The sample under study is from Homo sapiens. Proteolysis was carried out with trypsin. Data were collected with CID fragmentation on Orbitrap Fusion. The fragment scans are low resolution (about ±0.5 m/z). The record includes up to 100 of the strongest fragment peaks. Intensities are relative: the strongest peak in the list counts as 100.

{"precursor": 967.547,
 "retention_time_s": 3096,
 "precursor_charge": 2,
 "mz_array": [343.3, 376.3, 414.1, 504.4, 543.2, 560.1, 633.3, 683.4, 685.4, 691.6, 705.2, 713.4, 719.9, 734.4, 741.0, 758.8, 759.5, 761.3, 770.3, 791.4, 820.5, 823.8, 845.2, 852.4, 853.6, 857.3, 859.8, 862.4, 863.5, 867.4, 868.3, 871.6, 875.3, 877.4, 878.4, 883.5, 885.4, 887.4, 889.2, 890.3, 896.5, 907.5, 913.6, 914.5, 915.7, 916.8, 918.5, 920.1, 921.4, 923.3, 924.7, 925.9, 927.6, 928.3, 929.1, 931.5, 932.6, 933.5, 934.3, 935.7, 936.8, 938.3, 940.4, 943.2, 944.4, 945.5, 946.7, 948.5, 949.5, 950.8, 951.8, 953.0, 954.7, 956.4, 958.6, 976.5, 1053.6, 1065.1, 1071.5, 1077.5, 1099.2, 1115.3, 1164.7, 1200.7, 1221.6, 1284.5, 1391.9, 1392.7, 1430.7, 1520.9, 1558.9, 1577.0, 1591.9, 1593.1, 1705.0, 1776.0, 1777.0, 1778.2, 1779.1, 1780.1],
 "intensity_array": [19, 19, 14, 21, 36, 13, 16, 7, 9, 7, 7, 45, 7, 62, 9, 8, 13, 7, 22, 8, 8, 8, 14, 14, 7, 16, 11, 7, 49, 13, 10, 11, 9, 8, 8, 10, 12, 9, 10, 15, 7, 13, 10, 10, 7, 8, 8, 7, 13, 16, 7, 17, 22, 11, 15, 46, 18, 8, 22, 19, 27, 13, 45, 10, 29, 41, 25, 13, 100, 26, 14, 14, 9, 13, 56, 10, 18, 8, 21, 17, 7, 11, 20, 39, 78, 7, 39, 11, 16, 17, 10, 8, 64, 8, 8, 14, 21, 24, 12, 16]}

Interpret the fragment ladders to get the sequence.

A precursor at m/z 967.547 with charge 2+ means a neutral mass of 1933.079 Da.

From the C-terminus, the y series, with water plus one proton (19.018) as its origin:
y1 376.3: +357.3 = K(+229.16)
y2 504.4: +128.1 = Q
y3 633.3: +128.9 = E
y4 734.4: +101.1 = T
y5 863.5: +129.1 = E
y6 976.5: +113.0 = L/I
y7 1077.5: +101.0 = T
y8 1164.7: +87.2 = S
y9 1221.6: +56.9 = G
y(n) 1391.9: +170.3 = possibly A + V, or G + L/I (order not shown)
y(n) 1520.9: +129.0 = E
y(n) 1591.9: +71.0 = A
What remains between the final y ion and the whole peptide (MH+)? 342.2 = L/I with the terminal +229.16

Start at 1.007 (a proton) and follow the b series from the N-terminus:
b1 343.3: +342.3 = L/I with the terminal +229.16
b3 543.2: +199.9 = possibly A + E, or L/I + S, or T + V (order not shown)
b(n) 713.4: +170.2 = possibly A + V, or G + L/I (order not shown)
b(n) 770.3: +56.9 = G
b(n) 1071.5: +301.2 = possibly D + W (order not shown)
b(n) 1200.7: +129.2 = E
b(n) 1430.7: +230.0 = possibly D + D, or E + T, or M + V (order not shown)
b(n) 1558.9: +128.2 = Q
Spacing between the final b ion and MH+ minus water: 357.2 = K(+229.16)

Combined: (+229.16)-LAE[170.2 Da]GSTLETEQK(+229.16). These steps give only the mass of each gap. Each L may be isoleucine.

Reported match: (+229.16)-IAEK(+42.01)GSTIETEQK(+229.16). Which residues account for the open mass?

K(+42.01) weighs 170.106, for the gap of 170.2.
Total: 1933.077 Da calculated, 1933.079 Da from the precursor.

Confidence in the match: 99%
Fragment ions:
376.3 y_1
504.4 y_2
633.3 y_3
734.4 y_4
863.5 y_5
976.5 y_6
1077.5 y_7
1164.7 y_8
1221.6 y_9
1391.9 y_10
1520.9 y_11
1591.9 y_12
343.3 b_1
543.2 b_3
713.4 b_4
770.3 b_5
1071.5 b_8
1200.7 b_9
1430.7 b_11
1558.9 b_12
1053.6 b_8-H2O
685.4 a_4
1392.7 y_10 isotope
1593.1 y_12 isotope